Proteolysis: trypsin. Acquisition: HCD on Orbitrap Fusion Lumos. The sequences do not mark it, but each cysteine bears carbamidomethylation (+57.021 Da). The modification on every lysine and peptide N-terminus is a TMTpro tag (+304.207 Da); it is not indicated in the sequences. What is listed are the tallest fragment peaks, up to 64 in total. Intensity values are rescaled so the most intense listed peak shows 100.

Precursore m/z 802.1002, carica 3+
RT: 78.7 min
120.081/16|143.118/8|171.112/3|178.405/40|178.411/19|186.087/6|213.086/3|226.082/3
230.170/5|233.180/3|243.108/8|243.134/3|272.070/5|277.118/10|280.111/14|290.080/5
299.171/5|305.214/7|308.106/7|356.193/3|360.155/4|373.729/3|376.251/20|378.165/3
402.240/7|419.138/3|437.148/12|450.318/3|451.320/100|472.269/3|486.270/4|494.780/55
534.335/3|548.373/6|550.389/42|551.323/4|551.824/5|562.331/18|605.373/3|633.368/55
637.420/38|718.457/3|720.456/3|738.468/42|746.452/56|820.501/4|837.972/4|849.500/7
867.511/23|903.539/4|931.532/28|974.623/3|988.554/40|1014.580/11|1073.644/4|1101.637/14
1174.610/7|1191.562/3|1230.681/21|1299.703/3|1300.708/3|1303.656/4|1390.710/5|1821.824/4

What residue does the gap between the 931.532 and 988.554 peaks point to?
It works out to 57.022, which fits glycine (G) (residue mass 57.021).

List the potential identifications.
{"AWALGQGLECFETSVK": 0.99}

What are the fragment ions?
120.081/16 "immonium F"|143.118/8 "int(LG-CO)"|171.112/3 "int(LG)"|178.405/40 "?"|178.411/19 "?"|186.087/6 "int(GQ)"|213.086/3 "?"|226.082/3 "?"
230.170/5 "?"|233.180/3 "?"|243.108/8 "int(GQG)"|243.134/3 "int(LE)"|272.070/5 "int(EC-H2O)"|277.118/10 "int(FE)"|280.111/14 "int(CF-CO)"|290.080/5 "int(EC)"
299.171/5 "int(LGQ)"|305.214/7 "cleaved tag"|308.106/7 "int(CF)"|356.193/3 "int(LGQG)"|360.155/4 "int(FET-H2O)"|373.729/3 "?"|376.251/20 "b(1)"|378.165/3 "int(FET)"
402.240/7 "?"|419.138/3 "int(ECF-H2O)"|437.148/12 "int(ECF)"|450.318/3 "?"|451.320/100 "y(1)"|472.269/3 "?"|486.270/4 "?"|494.780/55 "?"
534.335/3 "a(2)"|548.373/6 "?"|550.389/42 "y(2)"|551.323/4 "?"|551.824/5 "?"|562.331/18 "b(2)"|605.373/3 "a(3)"|633.368/55 "b(3)"
637.420/38 "y(3)"|718.457/3 "a(4)"|720.456/3 "y(4)-H2O"|738.468/42 "y(4)"|746.452/56 "b(4)"|820.501/4 "?"|837.972/4 "?"|849.500/7 "y(5)-H2O"
867.511/23 "y(5)"|903.539/4 "a(6)"|931.532/28 "b(6)"|974.623/3 "?"|988.554/40 "b(7)"|1014.580/11 "y(6)"|1073.644/4 "a(8)"|1101.637/14 "b(8)"
1174.610/7 "y(7)"|1191.562/3 "?"|1230.681/21 "b(9)"|1299.703/3 "?"|1300.708/3 "?"|1303.656/4 "y(8)"|1390.710/5 "b(10)"|1821.824/4 "?"

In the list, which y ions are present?
y1, y2, y3, y4, y5, y6, y7 and y8.

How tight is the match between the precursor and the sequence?
Against the calculated m/z of 802.0991, the error is +1.4 ppm.

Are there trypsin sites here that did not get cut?
None were missed.